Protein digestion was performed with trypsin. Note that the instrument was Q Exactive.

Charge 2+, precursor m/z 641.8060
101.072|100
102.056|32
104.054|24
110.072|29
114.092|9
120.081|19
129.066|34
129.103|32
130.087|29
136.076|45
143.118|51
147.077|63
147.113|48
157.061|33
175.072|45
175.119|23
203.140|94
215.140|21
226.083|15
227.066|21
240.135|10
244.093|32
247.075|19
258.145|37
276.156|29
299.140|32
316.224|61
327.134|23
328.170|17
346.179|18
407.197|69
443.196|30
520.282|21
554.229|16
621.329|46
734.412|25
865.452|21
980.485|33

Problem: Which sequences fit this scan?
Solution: SSQDMLTIMEK 0.99

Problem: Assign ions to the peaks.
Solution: 101.072 (imm. Q), 102.056 (imm. E), 104.054 (imm. M), 129.103 (y1-H2O), 130.087 (y1-NH3), 147.077 (a2), 147.113 (y1), 157.061 (b2-H2O), 175.072 (b2), 215.140 (LT internal), 244.093 (QD internal), 247.075 (DM internal), 258.145 (y2-H2O), 276.156 (y2), 328.170 (MLT-H2O internal), 346.179 (MLT internal), 407.197 (y3), 520.282 (y4), 621.329 (y5), 734.412 (y6), 865.452 (y7), 980.485 (y8)

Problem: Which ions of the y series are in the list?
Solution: y1, y2, y3, y4, y5, y6, y7 and y8.

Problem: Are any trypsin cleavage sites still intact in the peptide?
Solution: The peptide contains none.